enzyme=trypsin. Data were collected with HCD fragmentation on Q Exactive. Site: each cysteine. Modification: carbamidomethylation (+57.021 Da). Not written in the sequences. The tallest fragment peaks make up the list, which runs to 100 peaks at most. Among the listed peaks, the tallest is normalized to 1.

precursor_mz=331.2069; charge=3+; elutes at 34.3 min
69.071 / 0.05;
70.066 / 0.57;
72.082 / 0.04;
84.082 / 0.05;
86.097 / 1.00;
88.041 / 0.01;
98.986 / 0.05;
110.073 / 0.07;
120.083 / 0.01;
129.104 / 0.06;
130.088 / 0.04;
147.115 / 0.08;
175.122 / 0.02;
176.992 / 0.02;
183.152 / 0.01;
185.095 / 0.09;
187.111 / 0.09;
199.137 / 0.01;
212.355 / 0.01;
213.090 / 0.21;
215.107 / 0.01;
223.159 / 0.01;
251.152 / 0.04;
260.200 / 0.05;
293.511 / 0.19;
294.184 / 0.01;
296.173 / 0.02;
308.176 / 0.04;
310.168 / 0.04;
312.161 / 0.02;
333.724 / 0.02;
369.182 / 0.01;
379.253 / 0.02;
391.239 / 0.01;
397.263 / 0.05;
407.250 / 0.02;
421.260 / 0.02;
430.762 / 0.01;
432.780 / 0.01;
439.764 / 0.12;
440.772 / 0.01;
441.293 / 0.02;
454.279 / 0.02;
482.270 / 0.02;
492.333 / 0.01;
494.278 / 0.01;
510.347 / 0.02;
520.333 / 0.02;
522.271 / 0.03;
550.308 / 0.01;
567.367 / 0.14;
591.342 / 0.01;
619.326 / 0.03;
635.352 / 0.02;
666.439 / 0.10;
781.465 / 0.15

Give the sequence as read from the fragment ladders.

Converting the precursor at m/z 331.2069 (3+) to neutral mass gives 990.599 Da.

y series, reading in from the C-terminus, initial value water plus a proton (19.018):
y1 147.115: +128.097 = K
y2 260.200: +113.085 = L/I
y3 397.263: +137.063 = H
y4 510.347: +113.084 = L/I
y5 567.367: +57.020 = G
y6 666.439: +99.072 = V
y7 781.465: +115.026 = D
MH+ minus the last y ion: 210.14 = a gap (could be L/I + P, in either order)

Together the steps give <210.14>DVGLHLK, with each open stretch written as its mass. Any L could be I.

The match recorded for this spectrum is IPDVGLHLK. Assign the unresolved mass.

210.14 Da is IP, whose residues add up to 210.137.
Whole peptide: calculated 990.586 Da, measured 990.599.

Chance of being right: 99%
Fragment matches: [(147.115, "y1"), (260.200, "y2"), (397.263, "y3"), (199.137, "y3^2"), (510.347, "y4"), (567.367, "y5"), (666.439, "y6"), (333.724, "y6^2"), (781.465, "y7"), (391.239, "y7^2"), (439.764, "y8^2"), (293.511, "y8^3"), (482.270, "b5"), (129.104, "y1-H2O"), (130.088, "y1-NH3"), (379.253, "y3-H2O"), (492.333, "y4-H2O"), (430.762, "y8-H2O^2"), (183.152, "a2"), (185.095, "int. PD-CO"), (187.111, "int. DV-CO"), (213.090, "int. PD"), (215.107, "int. DV"), (223.159, "int. LH-CO"), (251.152, "int. LH"), (308.176, "int. GLH"), (312.161, "int. PDV"), (369.182, "int. PDVG"), (421.260, "int. GLHL"), (619.326, "int. PDVGLH"), (70.066, "immonium P"), (72.082, "immonium V"), (84.082, "immonium K-NH3"), (86.097, "immonium L/I"), (88.041, "immonium D"), (110.073, "immonium H")]